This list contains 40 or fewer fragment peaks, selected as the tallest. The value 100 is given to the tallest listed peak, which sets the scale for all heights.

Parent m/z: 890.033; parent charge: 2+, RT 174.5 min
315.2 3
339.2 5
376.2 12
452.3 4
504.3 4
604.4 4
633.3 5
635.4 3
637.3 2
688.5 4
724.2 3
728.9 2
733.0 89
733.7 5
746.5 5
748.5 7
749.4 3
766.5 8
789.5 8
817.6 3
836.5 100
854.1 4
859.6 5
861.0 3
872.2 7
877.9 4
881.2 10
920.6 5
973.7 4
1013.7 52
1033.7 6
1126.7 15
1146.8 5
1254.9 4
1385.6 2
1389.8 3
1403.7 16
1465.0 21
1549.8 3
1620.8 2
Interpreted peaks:
376.2	y1
504.3	y2
688.5	y4
817.6	y5
1013.7	y7
1126.7	y8
1254.9	y9
1465.0	y11
733.0	y11 2+
789.5	y12 2+
315.2	b3
766.5	b7
1403.7	b13
635.4	b6-H2O
748.5	b7-H2O
1385.6	b13-H2O
881.2	prec-H2O 2+
Candidate sequences:
1) NSIPLQLPVEALQK(tmt)	0.99
Calculated monoisotopic mass: 1778.0505 Da
Intensity explained: 58%
Bonds covered: 9 of 13
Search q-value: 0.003
Taxon: Homo sapiens
Residues whose order the peaks leave open: N1-S2, P4-L5, P8-V9, A11-L12

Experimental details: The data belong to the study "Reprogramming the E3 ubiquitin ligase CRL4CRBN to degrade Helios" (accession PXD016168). The specimen is from Homo sapiens. Recorded for this sample: run type: fraction series; strain: Jurkat; material: cells; health: T-cell acute lymphoblastic leukemia cell line; time: 4 hours; tmt channels: vehicle (DMSO) x3, ALV1 1 µM, ALV2 1 µM; fraction: 7. The proteins underwent trypsin digestion. The instrument was Orbitrap Fusion Lumos, and the fragmentation method was CID. Fragment tolerance: 0.5 m/z.